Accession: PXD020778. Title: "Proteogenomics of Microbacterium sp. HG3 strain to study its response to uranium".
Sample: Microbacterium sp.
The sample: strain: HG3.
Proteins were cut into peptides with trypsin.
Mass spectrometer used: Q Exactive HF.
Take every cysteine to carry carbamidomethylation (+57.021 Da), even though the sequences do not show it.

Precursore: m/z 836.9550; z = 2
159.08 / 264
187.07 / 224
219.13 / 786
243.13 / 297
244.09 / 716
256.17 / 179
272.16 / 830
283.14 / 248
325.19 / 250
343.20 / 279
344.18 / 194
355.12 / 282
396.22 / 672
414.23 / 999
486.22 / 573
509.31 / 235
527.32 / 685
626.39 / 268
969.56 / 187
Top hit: SAIAALVTELLEGGELS
Estimated confidence: fairly confident
Elemental formula: C73H125N17O27
Error: +1.4 ppm
Intensity explained: 86%
Bond coverage: 8 of 16
Assigned peaks: 159.08: b2, 187.07: EG internal, 219.13: y2, 243.13: EL internal, 244.09: EGG internal, 256.17: AIA internal, 272.16: b3, 325.19: b4-H2O, 343.20: b4, 344.18: TEL internal, 396.22: b5-H2O, 414.23: b5, 509.31: b6-H2O, 527.32: b6, 626.39: b7, 969.56: b10